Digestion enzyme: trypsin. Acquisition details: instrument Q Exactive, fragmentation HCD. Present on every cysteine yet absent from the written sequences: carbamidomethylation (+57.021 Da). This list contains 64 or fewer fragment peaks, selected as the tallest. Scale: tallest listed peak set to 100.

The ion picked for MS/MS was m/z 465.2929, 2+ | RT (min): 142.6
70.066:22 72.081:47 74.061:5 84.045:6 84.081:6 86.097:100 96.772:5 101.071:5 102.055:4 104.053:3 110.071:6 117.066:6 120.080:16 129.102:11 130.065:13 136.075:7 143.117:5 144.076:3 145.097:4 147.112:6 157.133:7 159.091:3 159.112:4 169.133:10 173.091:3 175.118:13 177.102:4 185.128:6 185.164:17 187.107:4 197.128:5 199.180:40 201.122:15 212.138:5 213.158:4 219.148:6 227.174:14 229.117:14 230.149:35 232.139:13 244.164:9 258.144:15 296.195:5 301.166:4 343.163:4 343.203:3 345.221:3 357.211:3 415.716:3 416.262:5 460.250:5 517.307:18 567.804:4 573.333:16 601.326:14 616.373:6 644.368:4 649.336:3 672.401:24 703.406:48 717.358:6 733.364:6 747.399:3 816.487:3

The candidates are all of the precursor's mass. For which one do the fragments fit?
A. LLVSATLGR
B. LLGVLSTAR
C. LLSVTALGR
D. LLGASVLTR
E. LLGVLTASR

It is C, LLSVTALGR.

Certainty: 0.99
Peak assignments:
| m/z | ion |
|---|---|
| 175.118 | y1 |
| 232.139 | y2 |
| 345.221 | y3 |
| 416.262 | y4 |
| 517.307 | y5 |
| 616.373 | y6 |
| 703.406 | y7 |
| 816.487 | y8 |
| 227.174 | b2 |
| 343.203 | y7-H2O^2 |
| 296.195 | b3-H2O |
| 199.180 | a2 |
| 145.097 | int TA-CO |
| 157.133 | int AL-CO |
| 159.112 | int SV-CO |
| 173.091 | int TA |
| 185.128 | int AL |
| 187.107 | int SV |
| 201.122 | int LS |
| 72.081 | imm V |
| 74.061 | imm T |
| 86.097 | imm L/I |